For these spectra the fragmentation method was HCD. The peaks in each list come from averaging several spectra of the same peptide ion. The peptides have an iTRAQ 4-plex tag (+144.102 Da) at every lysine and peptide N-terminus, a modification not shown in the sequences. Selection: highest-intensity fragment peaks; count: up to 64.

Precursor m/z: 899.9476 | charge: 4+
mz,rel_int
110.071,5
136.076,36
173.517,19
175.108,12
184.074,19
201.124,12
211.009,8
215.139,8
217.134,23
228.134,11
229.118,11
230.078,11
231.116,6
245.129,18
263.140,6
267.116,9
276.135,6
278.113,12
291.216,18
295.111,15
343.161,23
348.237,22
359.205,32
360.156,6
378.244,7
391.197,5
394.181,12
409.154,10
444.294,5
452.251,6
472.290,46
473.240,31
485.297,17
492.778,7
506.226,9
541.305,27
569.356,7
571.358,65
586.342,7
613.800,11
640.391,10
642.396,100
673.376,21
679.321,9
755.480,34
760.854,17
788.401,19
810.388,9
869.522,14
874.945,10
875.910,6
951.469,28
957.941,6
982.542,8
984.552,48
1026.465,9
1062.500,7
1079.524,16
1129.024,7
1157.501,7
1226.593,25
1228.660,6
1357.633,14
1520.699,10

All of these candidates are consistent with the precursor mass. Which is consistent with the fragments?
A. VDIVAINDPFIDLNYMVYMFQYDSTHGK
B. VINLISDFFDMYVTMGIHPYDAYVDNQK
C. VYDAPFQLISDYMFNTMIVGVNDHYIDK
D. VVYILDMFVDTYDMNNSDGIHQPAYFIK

A.

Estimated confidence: secure, 99%
Fragment ions:
Imm-H 110.07
Imm-Y 136.08
internal DI-CO 201.12
internal PF-CO 217.13
internal IN 228.13
internal DI 229.12
internal ND 230.08
internal MV 231.12
internal PF 245.13
internal VY 263.14
internal YM-CO 267.12
internal FQ 276.14
internal NY 278.11
y1 291.22
internal YM 295.11
internal IND 343.16
y2 348.24
b2 359.21
internal DPF 360.16
internal LNY 391.20
internal YMV 394.18
internal NYM 409.15
a3 444.29
b3 472.29
internal DPFI 473.24
y3 485.30
internal DLNY 506.23
b4 571.36
y4 586.34
y9^2+ 613.80
b5 642.40
y5 673.38
y10^2+ 679.32
b6 755.48
y11^2+ 760.85
y6 788.40
y12^2+ 810.39
b7 869.52
y13^2+ 875.91
y7 951.47
b8 984.55
y8-NH3 1062.50
y8 1079.52
y9 1226.59
b10 1228.66
y10 1357.63
y11 1520.70